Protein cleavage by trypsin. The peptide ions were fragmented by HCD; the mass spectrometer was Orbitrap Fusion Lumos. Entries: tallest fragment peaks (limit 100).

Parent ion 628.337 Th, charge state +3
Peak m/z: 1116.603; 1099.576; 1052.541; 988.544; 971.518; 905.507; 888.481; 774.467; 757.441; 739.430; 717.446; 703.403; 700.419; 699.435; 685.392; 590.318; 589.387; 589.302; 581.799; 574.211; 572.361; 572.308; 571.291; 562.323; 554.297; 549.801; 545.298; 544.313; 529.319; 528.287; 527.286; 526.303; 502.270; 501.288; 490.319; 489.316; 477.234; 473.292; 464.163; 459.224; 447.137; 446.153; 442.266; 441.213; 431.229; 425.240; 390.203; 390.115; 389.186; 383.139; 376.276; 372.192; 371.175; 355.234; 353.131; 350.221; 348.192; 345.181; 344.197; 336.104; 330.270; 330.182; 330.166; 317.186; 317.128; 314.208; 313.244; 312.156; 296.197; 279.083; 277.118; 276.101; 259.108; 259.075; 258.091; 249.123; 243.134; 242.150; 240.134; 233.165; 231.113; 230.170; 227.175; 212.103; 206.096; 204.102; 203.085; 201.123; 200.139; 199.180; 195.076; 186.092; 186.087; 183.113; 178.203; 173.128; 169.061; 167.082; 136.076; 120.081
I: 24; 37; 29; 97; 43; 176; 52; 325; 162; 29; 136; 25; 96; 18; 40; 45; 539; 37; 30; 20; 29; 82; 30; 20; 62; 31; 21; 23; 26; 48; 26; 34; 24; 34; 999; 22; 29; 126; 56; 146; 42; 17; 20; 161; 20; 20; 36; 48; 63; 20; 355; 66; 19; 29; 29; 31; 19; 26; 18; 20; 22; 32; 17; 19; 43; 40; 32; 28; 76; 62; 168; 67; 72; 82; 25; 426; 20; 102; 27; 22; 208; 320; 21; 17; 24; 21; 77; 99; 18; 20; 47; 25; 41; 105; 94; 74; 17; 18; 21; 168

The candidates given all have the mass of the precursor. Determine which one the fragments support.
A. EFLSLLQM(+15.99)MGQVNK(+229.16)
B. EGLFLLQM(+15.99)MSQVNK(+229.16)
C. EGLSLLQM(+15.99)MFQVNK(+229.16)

(A)
Matched ions (b and y): 12 for A, 4 for B and 4 for C.

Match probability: 99%
Peak labels: {"immonium F": 120.081, "internal-LS-CO": 173.128, "internal-LS-H2O": 183.113, "internal-GQ": 186.087, "internal-LL-CO": 199.180, "internal-LS": 201.123, "internal-LL": 227.175, "whole tag": 230.170, "internal-LQ": 242.150, "a2": 249.123, "b2-H2O": 259.108, "internal-QM(+15.99)": 276.101, "b2": 277.118, "internal-M(+15.99)M": 279.083, "internal-LSL-H2O": 296.197, "internal-LSL": 314.208, "internal-MGQ": 317.128, "internal-FLS-H2O": 330.182, "internal-M(+15.99)MG": 336.104, "internal-FLS": 348.192, "internal-LLQ": 355.234, "b3-H2O": 372.192, "y1": 376.276, "internal-LQM(+15.99)": 389.186, "b3": 390.203, "internal-SLLQ": 442.266, "b4-H2O": 459.224, "internal-QM(+15.99)MG": 464.163, "y2-NH3": 473.292, "b4": 477.234, "y2": 490.319, "internal-LLQM(+15.99)": 502.270, "a5": 562.323, "b5-H2O": 572.308, "y3-NH3": 572.361, "y3": 589.387, "b5": 590.318, "b6-H2O": 685.392, "y4-H2O": 699.435, "y4-NH3": 700.419, "b6": 703.403, "y4": 717.446, "y5-NH3": 757.441, "y5": 774.467, "y6-NH3": 888.481, "y6": 905.507, "y7-CH4SO": 988.544, "y7": 1052.541, "y8-CH4SO": 1116.603}